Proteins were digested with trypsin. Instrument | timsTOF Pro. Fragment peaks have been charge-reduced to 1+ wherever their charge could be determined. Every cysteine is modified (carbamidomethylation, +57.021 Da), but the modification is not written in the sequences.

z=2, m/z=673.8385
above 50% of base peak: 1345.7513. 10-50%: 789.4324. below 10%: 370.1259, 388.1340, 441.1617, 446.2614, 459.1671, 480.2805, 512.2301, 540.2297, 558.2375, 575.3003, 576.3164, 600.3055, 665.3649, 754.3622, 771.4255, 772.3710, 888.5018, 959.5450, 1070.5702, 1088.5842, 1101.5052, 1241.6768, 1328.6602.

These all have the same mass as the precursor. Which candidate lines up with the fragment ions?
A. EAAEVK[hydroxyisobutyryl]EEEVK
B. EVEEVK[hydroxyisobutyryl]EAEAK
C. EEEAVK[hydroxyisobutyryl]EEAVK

C, EEEAVK[hydroxyisobutyryl]EEAVK.

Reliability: fairly confident
What each peak is:
| m/z | ion |
|---|---|
| 446.2614 | y4 |
| 575.3003 | y5 |
| 789.4324 | y6 |
| 888.5018 | y7 |
| 959.5450 | y8 |
| 480.2805 | y8++ |
| 1088.5842 | y9 |
| 388.1340 | b3 |
| 459.1671 | b4 |
| 558.2375 | b5 |
| 772.3710 | b6 |
| 1101.5052 | b9 |
| 771.4255 | y6-H2O |
| 1070.5702 | y9-H2O |
| 600.3055 | y10-H2O++ |
| 370.1259 | b3-H2O |
| 441.1617 | b4-H2O |
| 540.2297 | b5-H2O |
| 754.3622 | b6-H2O |